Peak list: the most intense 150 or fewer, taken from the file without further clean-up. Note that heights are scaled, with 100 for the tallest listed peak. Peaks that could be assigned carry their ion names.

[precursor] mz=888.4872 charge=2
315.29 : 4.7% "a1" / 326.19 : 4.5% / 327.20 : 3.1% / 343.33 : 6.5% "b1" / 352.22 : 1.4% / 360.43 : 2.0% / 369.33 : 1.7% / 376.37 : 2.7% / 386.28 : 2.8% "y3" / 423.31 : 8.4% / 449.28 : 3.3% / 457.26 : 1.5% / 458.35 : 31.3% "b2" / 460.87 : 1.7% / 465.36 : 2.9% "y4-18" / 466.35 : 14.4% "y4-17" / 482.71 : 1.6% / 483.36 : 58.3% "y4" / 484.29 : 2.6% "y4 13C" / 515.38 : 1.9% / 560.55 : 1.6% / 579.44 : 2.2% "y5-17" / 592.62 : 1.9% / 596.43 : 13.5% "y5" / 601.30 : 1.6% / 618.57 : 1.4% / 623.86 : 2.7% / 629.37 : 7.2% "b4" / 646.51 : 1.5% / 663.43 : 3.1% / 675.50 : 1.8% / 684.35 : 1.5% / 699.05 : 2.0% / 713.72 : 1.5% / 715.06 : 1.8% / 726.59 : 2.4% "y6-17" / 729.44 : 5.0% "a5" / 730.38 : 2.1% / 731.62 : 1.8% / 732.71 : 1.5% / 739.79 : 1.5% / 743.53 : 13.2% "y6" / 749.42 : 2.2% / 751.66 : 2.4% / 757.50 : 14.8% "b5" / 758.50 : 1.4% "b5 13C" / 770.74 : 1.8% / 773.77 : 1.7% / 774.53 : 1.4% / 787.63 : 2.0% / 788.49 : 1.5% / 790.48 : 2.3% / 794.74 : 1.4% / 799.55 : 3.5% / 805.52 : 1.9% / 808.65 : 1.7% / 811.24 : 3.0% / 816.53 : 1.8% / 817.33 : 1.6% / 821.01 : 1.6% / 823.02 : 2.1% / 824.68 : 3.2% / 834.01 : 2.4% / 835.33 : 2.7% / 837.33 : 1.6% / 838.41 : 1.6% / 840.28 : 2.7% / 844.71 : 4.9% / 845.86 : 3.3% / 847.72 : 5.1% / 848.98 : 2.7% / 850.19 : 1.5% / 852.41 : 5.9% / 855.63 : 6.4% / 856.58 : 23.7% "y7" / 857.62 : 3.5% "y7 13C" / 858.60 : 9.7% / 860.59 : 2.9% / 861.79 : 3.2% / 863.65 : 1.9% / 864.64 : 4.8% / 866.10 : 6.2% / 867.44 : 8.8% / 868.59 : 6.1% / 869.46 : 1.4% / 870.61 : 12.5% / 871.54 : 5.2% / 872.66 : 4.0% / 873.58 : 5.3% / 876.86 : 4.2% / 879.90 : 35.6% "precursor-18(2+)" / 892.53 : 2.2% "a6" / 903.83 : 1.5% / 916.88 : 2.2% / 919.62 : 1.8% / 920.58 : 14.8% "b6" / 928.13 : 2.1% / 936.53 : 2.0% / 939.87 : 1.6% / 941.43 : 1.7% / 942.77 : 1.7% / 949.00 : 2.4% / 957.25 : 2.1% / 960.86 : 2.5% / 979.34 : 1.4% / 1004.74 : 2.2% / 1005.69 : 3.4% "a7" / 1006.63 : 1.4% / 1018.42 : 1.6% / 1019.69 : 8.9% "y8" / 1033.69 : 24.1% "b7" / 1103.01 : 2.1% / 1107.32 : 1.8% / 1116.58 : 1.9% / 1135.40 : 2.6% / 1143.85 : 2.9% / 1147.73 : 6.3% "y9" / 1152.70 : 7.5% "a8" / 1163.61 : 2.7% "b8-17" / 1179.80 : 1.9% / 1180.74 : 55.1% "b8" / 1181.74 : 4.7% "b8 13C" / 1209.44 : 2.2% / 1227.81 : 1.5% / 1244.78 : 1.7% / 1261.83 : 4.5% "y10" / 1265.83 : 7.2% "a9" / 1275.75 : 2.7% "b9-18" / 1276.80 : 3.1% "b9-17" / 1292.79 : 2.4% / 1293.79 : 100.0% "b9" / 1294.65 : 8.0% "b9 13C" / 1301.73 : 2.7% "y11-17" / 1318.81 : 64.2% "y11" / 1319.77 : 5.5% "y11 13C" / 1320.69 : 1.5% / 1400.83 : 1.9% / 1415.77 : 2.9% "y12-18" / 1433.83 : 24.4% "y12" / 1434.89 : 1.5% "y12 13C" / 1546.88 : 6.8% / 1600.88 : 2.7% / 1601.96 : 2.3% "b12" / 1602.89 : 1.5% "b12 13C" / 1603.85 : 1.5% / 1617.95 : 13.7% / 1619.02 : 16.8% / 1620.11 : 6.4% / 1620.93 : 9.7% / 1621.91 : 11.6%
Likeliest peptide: (+229.16)-LDGNQYLFLPPNR, 99%
Mods: a TMT 6/10/11-plex tag on the N-terminus | Chemical formula: C79[13C]4H127N20[15N]O22 | Calculated mass: 1774.9569 Da | Share of listed intensity explained: 64% | Backbone bonds with an ion: 11 of 12 | Protein match: NAD-dependent protein deacetylase sirtuin-1 (SIRT1, Q96EB6) | Organism: Homo sapiens | Observed mass: 1774.960 Da | Residues the ladder does not order: P11-N12

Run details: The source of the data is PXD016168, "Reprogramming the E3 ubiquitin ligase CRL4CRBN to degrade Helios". The sample derives from Homo sapiens. Sample details: run type: fraction series; strain: Jurkat; material: cells; health: T-cell acute lymphoblastic leukemia cell line; time: 4 hours; tmt channels: vehicle (DMSO) x3, ALV1 1 µM, ALV2 1 µM; fraction: 18. The protein sample was treated with trypsin for digestion. Instrument = Orbitrap Fusion Lumos; fragmentation = CID. Fragment tolerance: 0.5 m/z.